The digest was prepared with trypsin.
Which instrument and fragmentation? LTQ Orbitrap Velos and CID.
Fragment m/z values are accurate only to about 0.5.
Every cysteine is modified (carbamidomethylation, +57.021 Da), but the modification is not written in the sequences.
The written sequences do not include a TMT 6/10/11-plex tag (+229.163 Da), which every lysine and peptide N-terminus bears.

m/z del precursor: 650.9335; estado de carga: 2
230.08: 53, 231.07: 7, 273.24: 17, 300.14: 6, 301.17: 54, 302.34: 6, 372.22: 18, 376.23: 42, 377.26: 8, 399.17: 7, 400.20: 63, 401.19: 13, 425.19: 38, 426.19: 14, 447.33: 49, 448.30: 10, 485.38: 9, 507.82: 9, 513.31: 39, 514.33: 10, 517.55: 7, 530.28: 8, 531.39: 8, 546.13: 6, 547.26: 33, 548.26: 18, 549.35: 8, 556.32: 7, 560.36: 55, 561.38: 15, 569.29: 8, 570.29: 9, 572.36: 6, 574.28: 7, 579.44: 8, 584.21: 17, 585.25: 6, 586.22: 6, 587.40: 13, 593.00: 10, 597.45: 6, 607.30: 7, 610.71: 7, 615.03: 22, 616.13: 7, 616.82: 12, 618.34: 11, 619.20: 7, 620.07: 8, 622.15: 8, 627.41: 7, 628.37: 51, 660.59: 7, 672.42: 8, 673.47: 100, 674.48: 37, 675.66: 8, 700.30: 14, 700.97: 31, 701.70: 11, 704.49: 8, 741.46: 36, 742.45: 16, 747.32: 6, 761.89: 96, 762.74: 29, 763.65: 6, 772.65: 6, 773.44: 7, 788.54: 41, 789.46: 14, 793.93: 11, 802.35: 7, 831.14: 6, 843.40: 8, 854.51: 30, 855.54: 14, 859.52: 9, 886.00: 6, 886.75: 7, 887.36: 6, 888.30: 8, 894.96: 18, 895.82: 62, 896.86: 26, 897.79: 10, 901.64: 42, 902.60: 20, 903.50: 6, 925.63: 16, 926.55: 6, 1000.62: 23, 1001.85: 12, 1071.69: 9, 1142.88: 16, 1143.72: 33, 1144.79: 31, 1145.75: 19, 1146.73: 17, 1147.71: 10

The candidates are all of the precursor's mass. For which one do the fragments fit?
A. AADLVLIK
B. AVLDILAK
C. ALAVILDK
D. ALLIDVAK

The answer is B. b and y ion matches: 6 for A, 14 for B, 7 for C and 8 for D.

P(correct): 99%
Identified fragments:
y4: 673.47
b2: 400.20
y3: 560.36
b1: 301.17
b4: 628.37
y2: 447.33
y6: 901.64
y1: 376.23
y5: 788.54
b3: 513.31
y4+i: 674.48
b5: 741.46
b6: 854.51
y7: 1000.62
y6+i: 902.60
a2: 372.22
a1: 273.24
b5+i: 742.45
b7: 925.63
y3+i: 561.38
y5+i: 789.46
b6+i: 855.54
b2+i: 401.19
b3+i: 514.33
y2+i: 448.30
a3: 485.38
y1+i: 377.26
b7+i: 926.55